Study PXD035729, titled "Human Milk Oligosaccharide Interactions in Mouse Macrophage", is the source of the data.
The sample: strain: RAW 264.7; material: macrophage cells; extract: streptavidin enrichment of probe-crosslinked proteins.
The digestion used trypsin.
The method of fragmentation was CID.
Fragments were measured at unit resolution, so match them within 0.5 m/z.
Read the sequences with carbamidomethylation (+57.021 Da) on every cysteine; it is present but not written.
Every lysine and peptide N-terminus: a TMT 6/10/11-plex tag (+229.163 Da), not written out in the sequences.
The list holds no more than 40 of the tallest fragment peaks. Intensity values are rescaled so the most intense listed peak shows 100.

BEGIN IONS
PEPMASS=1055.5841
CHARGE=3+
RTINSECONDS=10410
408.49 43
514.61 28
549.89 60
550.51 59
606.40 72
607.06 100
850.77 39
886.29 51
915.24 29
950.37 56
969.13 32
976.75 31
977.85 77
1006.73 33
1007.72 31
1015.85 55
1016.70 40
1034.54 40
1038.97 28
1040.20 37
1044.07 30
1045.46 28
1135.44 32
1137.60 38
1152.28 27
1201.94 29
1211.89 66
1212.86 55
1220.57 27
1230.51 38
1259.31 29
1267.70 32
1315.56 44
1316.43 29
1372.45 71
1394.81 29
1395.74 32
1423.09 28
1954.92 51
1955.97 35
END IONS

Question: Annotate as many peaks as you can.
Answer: y17++ at 977.85, b7++ at 606.40, b7 at 1211.89, b6++ at 549.89, b14++ at 950.37, b7 isotope at 1212.86, b15++ at 1015.85, b12++ at 886.29, b20++ at 1315.56, b3++ at 408.49, b11++ at 850.77, b18++ at 1230.51, b17++ at 1137.60, y8 at 1006.73, y12 isotope at 1395.74, y9 at 1135.44, y12 at 1394.81, b5++ at 514.61

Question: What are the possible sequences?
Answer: KLDLVAIPDFEAGAMENWGLLTFR (prob. 0.90)

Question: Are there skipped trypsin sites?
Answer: It contains 1, located after K1.

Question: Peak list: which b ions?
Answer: b3, b5, b6, b7, b11, b12, b14, b15, b17, b18 and b20.

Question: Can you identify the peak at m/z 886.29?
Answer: m/z 886.29 is assigned as b12++, that is, the first 12 residues (KLDLVAIPDFEA), charge 2+.

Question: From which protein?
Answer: Leucyl-cystinyl aminopeptidase (Lnpep, Q8C129), residues 416 to 439.